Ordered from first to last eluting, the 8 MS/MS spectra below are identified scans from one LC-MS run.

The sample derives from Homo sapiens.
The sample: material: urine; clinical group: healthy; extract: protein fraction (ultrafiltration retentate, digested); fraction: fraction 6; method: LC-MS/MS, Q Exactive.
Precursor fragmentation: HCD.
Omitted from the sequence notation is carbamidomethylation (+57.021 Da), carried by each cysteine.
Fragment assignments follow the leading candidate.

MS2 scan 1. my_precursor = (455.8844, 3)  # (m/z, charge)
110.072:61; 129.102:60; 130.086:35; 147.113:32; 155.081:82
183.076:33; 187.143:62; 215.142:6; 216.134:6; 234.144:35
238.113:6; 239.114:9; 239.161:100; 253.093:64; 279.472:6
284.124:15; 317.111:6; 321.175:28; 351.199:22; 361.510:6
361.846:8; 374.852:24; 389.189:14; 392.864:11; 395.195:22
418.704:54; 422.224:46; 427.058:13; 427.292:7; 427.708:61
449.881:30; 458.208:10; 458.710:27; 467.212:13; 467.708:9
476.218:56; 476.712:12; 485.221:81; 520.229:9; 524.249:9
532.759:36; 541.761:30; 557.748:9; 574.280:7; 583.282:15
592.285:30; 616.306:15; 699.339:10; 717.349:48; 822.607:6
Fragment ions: 147.113 -> y1 +K, 234.144 -> y2 +S, 321.175 -> y3 +S, 422.224 -> y4 +T, 616.306 -> y6 +GH, 717.349 -> y7 +T, 427.708 -> y8²⁺ +H, 485.221 -> y9²⁺ +D, 541.761 -> y10²⁺ +L, 361.510 -> y10³⁺, 592.285 -> y11²⁺ +T, 395.195 -> y11³⁺, 183.076 -> b2 +[Gln->pyro-Glu]-QA, 284.124 -> b3 +T, 129.102 -> y1-H2O, 130.086 -> y1-NH3, 216.134 -> y2-H2O, 699.339 -> y7-H2O, 418.704 -> y8-H2O²⁺, 476.218 -> y9-H2O²⁺, 476.712 -> y9-NH3²⁺, 532.759 -> y10-H2O²⁺, 583.282 -> y11-H2O²⁺, 557.748 -> b11-H2O²⁺, 155.081 -> a2, 449.881 -> precursor-H2O³⁺, 239.114 -> int. HT, 253.093 -> int. DH, 110.072 -> imm H, 361.846 -> y10³⁺+i
Assignment: [Gln->pyro-Glu]-QATLDHTGHTSSK
ID confidence: 0.99

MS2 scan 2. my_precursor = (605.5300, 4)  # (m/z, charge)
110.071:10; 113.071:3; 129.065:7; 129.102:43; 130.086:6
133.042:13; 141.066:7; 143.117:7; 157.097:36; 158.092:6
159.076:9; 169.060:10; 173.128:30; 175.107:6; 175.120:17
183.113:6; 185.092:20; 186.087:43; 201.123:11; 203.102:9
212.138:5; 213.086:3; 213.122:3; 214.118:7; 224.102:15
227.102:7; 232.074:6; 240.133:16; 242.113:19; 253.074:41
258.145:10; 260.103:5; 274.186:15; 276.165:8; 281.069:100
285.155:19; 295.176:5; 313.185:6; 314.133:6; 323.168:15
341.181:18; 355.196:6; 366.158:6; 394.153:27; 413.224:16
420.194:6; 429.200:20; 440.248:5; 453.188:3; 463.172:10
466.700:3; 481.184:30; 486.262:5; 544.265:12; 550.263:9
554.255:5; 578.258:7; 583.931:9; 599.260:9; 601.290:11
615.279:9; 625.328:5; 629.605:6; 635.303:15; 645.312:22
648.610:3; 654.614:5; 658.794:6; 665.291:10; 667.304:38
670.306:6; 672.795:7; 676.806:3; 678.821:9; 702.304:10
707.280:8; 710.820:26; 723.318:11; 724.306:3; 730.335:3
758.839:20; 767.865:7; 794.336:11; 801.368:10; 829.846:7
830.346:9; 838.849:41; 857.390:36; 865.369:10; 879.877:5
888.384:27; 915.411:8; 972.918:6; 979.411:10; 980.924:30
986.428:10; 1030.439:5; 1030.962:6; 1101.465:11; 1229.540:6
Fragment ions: 175.120 -> y1 +R, 276.165 -> y2 +T, 413.224 -> y3 +H, 544.265 -> y4 +M, 645.312 -> y5 +T, 857.390 -> y7 +PD, 429.200 -> y7²⁺, 986.428 -> y8 +E, 1101.465 -> y9 +D, 1229.540 -> y10 +K, 615.279 -> y10²⁺, 672.795 -> y11²⁺ +D, 723.318 -> y12²⁺ +T, 758.839 -> y13²⁺ +A, 838.849 -> y14²⁺ +C, 888.384 -> y15²⁺ +V, 980.924 -> y17²⁺ +GQ, 157.097 -> b2 +VG, 258.145 -> b3 +T, 158.092 -> y1-NH3, 420.194 -> y7-H2O²⁺, 829.846 -> y14-H2O²⁺, 830.346 -> y14-NH3²⁺, 879.877 -> y15-NH3²⁺, 240.133 -> b3-H2O, 341.181 -> b4-H2O, 440.248 -> b5-H2O, 625.328 -> b7-H2O, 129.102 -> a2, 285.155 -> int. VGQ, 314.133 -> int. PDT, 110.071 -> imm H, 133.042 -> imm C(cam)
Assignment: VGTTVGQVCATDKDEPDTMHTR as its M+1 isotope
ID confidence: 0.90

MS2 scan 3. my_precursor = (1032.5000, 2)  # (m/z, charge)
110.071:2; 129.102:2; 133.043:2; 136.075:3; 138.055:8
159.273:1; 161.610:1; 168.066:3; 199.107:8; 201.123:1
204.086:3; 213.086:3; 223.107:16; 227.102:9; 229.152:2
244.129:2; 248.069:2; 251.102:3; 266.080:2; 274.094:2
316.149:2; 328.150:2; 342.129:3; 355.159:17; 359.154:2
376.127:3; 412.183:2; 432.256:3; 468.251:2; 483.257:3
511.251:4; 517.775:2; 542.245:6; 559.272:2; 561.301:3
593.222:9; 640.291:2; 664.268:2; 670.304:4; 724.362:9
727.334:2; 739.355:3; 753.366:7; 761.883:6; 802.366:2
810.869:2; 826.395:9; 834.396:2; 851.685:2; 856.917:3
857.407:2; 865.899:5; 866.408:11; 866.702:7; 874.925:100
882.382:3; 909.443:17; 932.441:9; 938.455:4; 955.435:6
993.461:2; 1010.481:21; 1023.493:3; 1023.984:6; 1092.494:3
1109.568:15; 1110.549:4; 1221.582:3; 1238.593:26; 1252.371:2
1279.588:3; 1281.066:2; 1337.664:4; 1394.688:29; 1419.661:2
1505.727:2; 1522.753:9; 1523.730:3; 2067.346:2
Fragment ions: 432.256 -> y3 +REK, 561.301 -> y4 +E, 724.362 -> y5 +Y, 909.443 -> y7 +GQ, 1010.481 -> y8 +T, 1109.568 -> y9 +V, 1238.593 -> y10 +E, 1337.664 -> y11 +V, 1394.688 -> y12 +G, 1522.753 -> y13 +Q, 761.883 -> y13²⁺, 874.925 -> y15²⁺ +PE, 932.441 -> y16²⁺ +D, 201.123 -> b2 +LS, 316.149 -> b3 +D, 542.245 -> b5 +PE, 670.304 -> b6 +Q, 727.334 -> b7 +G, 826.395 -> b8 +V, 955.435 -> b9 +E, 129.102 -> y1-H2O, 993.461 -> y8-NH3, 1221.582 -> y10-NH3, 1505.727 -> y13-NH3, 753.366 -> y13-NH3²⁺, 866.408 -> y15-NH3²⁺, 1023.493 -> precursor-H2O²⁺, 1023.984 -> precursor-NH3²⁺, 199.107 -> int. PE-CO, 213.086 -> int. DP, 227.102 -> int. PE, 342.129 -> int. DPE, 355.159 -> int. PEQ, 412.183 -> int. PEQG, 511.251 -> int. PEQGV, 640.291 -> int. PEQGVE, 136.075 -> imm Y
Assignment: LSDPEQGVEVTGQYEREK
ID confidence: 0.99

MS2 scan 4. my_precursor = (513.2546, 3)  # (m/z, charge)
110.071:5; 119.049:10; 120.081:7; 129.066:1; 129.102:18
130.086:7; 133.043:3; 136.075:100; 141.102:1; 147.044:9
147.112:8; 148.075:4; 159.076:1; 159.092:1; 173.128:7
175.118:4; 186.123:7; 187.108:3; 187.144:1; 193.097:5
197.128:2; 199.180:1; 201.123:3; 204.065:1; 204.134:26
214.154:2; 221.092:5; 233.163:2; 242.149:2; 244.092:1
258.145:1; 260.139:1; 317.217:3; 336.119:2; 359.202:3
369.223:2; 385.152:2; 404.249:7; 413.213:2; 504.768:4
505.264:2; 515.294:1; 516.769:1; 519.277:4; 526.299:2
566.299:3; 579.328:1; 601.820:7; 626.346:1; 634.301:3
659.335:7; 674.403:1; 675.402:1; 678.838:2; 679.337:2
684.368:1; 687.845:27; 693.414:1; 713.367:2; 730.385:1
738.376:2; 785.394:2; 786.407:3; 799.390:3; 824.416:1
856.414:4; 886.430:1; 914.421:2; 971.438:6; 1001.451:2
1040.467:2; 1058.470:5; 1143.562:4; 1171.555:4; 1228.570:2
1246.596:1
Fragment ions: 147.112 -> y1 +K, 204.134 -> y2 +G, 317.217 -> y3 +I, 404.249 -> y4 +S, 519.277 -> y5 +D, 260.139 -> y5²⁺, 634.301 -> y6 +D, 516.769 -> y9²⁺ +REI, 566.299 -> y10²⁺ +V, 601.820 -> y11²⁺ +A, 659.335 -> y12²⁺ +D, 687.845 -> y13²⁺ +G, 221.092 -> b2 +YG, 336.119 -> b3 +D, 129.102 -> y1-H2O, 130.086 -> y1-NH3, 186.123 -> y2-H2O, 187.108 -> y2-NH3, 678.838 -> y13-H2O²⁺, 679.337 -> y13-NH3²⁺, 886.430 -> b8-H2O, 193.097 -> a2, 173.128 -> int. SI-CO, 201.123 -> int. SI, 244.092 -> int. GDA, 258.145 -> int. SIG, 136.075 -> imm Y
Assignment: YGDAVREIDDSIGK
ID confidence: 0.99

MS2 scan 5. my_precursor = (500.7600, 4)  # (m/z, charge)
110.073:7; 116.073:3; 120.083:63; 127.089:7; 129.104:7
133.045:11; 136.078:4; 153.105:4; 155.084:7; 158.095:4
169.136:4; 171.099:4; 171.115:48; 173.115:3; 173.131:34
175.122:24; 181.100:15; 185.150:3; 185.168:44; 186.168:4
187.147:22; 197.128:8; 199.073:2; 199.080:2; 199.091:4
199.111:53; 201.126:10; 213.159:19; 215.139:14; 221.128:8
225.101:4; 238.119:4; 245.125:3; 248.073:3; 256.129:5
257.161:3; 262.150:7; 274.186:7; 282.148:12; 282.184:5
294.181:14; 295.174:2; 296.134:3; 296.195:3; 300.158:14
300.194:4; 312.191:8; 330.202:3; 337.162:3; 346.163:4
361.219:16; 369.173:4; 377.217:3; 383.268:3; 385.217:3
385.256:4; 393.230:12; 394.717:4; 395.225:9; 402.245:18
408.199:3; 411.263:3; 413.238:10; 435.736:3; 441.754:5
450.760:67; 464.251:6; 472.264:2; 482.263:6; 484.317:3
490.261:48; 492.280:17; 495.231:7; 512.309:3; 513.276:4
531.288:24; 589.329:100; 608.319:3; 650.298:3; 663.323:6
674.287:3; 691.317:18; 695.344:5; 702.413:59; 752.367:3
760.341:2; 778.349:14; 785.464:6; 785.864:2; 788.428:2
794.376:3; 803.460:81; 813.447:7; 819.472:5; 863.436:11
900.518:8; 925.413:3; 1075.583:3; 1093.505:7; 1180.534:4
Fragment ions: 274.186 -> y2 +VR, 402.245 -> y3 +Q, 531.288 -> y4 +E, 691.317 -> y5 +C, 346.163 -> y5²⁺, 778.349 -> y6 +S, 925.413 -> y7 +F, 1093.505 -> y9 +PA, 1180.534 -> y10 +S, 794.376 -> y14²⁺, 213.159 -> b2 +VL, 300.194 -> b3 +S, 484.317 -> b5 +IA, 1075.583 -> b11, 158.095 -> y1-NH3, 257.161 -> y2-NH3, 385.217 -> y3-NH3, 513.276 -> y4-H2O, 674.287 -> y5-NH3, 760.341 -> y6-H2O, 650.298 -> y11-H2O²⁺, 785.864 -> y14-NH3²⁺, 282.184 -> b3-H2O, 185.168 -> a2, 238.119 -> int. SPA-H2O, 256.129 -> int. SPA, 296.134 -> int. AHS, 337.162 -> int. QAH, 408.199 -> int. AQAH, 110.073 -> imm H, 120.083 -> imm F
Assignment: VLSIAQAHSPAFSCEQVR
ID confidence: 0.90

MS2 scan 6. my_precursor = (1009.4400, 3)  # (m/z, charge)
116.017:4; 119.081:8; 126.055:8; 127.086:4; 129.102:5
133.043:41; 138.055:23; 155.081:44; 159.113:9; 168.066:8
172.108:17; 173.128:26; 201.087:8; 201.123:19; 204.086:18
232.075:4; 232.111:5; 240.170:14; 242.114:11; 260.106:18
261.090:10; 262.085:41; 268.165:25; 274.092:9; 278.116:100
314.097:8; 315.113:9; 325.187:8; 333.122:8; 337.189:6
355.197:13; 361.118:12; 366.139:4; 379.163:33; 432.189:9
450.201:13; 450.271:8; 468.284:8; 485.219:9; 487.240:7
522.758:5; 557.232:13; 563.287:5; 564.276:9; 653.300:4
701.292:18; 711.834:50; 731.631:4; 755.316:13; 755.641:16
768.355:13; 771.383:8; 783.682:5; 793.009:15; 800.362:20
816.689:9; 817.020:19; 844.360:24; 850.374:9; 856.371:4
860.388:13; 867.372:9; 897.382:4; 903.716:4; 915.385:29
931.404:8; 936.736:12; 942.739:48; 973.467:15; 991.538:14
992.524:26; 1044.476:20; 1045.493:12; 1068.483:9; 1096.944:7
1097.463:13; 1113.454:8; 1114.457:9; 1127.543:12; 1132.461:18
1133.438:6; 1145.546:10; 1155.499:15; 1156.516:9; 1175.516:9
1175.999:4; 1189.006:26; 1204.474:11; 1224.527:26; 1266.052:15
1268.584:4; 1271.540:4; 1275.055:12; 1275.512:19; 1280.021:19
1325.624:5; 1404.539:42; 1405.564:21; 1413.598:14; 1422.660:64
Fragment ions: 278.116 -> y2 +CV, 379.163 -> y3 +T, 450.201 -> y4 +A, 563.287 -> y5 +L, 771.383 -> y7 +HA, 931.404 -> y8 +C, 1155.499 -> y10 +SH, 1268.584 -> y11 +L, 1422.660 -> y13 +PG, 711.834 -> y13²⁺, 1280.021 -> y23²⁺, 1413.598 -> y26²⁺ +PGL, 942.739 -> y26³⁺, 201.123 -> b2 +LS, 355.197 -> b4 +PG, 468.284 -> b5 +L, 260.106 -> y2-H2O, 432.189 -> y4-H2O, 337.189 -> b4-H2O, 450.271 -> b5-H2O, 173.128 -> a2, 242.114 -> int. SPG, 268.165 -> int. PGL, 315.113 -> int. ATC-H2O, 325.187 -> int. PGLG, 333.122 -> int. ATC, 361.118 -> int. ECA, 485.219 -> int. PGLGC, 133.043 -> imm C(cam)
Assignment: LSPGLGCTDVDECAEPGLSHCHALATCV
ID confidence: 0.99

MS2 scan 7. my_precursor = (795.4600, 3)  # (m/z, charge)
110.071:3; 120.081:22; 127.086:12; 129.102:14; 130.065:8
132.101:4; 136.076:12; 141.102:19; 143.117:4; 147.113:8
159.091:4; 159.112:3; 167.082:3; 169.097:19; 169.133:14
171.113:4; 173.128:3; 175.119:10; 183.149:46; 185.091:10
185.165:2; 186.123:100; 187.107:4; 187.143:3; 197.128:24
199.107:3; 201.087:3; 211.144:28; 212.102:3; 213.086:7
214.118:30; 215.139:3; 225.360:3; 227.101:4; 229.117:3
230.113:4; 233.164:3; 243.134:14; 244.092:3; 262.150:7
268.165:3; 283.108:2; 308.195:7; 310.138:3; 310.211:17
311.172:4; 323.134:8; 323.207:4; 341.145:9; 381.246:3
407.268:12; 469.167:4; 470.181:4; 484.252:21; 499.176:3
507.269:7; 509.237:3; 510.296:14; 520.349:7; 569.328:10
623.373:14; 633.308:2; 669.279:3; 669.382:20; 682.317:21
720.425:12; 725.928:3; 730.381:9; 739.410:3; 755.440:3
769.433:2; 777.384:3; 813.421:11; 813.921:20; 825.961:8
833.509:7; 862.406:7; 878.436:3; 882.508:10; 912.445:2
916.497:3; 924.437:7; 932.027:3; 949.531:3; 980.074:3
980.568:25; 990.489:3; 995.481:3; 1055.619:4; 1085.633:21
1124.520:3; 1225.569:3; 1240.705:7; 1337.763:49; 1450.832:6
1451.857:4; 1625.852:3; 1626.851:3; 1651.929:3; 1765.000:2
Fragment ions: 484.252 -> y4, 730.381 -> y6 +FV, 916.497 -> y8 +SV, 1337.763 -> y12, 669.382 -> y12²⁺, 1450.832 -> y13 +L, 725.928 -> y13²⁺, 825.961 -> y15²⁺ +AE, 882.508 -> y16²⁺ +I, 932.027 -> y17²⁺ +V, 980.568 -> y18²⁺ +P, 1085.633 -> y20²⁺ +PL, 214.118 -> b2 +NV, 311.172 -> b3 +P, 1240.705 -> b12, 186.123 -> a2, 308.195 -> int. PLP, 310.211 -> int. VPL, 323.207 -> int. PPK, 381.246 -> int. PVIA, 407.268 -> int. VPLP, 520.349 -> int. PLPVI, 623.373 -> int. PVIAEL, 120.081 -> imm F
Assignment: NVPLPVIAELPPKVSVFVPPRD as its M+1 isotope
ID confidence: 0.90

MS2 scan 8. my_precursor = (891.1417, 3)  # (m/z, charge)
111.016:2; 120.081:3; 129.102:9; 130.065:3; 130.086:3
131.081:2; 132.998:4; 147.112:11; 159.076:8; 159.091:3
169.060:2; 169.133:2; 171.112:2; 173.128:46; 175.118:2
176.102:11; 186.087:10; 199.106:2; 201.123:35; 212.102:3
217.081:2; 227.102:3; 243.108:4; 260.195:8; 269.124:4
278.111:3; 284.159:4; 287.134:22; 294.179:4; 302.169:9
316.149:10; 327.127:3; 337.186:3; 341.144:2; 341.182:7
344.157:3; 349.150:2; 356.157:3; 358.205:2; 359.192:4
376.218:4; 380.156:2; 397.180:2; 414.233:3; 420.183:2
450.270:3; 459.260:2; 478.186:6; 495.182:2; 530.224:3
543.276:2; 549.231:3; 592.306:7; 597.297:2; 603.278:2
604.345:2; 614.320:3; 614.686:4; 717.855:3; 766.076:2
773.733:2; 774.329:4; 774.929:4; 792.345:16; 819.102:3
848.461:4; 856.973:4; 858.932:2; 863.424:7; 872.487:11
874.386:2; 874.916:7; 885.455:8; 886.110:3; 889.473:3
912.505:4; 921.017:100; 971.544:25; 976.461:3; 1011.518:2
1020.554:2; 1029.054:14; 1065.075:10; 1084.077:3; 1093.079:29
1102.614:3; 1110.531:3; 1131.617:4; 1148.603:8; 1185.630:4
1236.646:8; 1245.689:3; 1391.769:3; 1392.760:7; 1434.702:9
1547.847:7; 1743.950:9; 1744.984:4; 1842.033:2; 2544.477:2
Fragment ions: 147.112 -> y1 +K, 260.195 -> y2 +L, 604.345 -> y5 +TGW, 889.473 -> y7 +RE, 1131.617 -> y9 +IE, 1391.769 -> y11 +FI, 1547.847 -> y13 +GV, 1743.950 -> y15 +PV, 872.487 -> y15²⁺, 921.017 -> y16²⁺ +P, 971.544 -> y17²⁺ +T, 1029.054 -> y18²⁺ +D, 1093.079 -> y20²⁺ +GA, 1185.630 -> y22²⁺ +GQ, 201.123 -> b2 +SI, 302.169 -> b3 +T, 359.192 -> b4 +G, 129.102 -> y1-H2O, 130.086 -> y1-NH3, 912.505 -> y16-NH3²⁺, 1020.554 -> y18-NH3²⁺, 1084.077 -> y20-H2O²⁺, 1148.603 -> y21-NH3²⁺, 284.159 -> b3-H2O, 341.182 -> b4-H2O, 597.297 -> b7-H2O, 173.128 -> a2, 885.455 -> precursor-NH3³⁺, 131.081 -> int. TG-CO, 159.076 -> int. TG, 171.112 -> int. TP-CO, 186.087 -> int. GQ, 199.106 -> int. TP, 217.081 -> int. DT, 243.108 -> int. GQG, 269.124 -> int. TGQ-H2O, 287.134 -> int. TGQ, 294.179 -> int. PPV, 344.157 -> int. TGQG, 450.270 -> int. PPVGV, 120.081 -> imm F, 159.091 -> imm W
Assignment: SITGQGADTPPVGVFIIERETGWLK
ID confidence: 0.99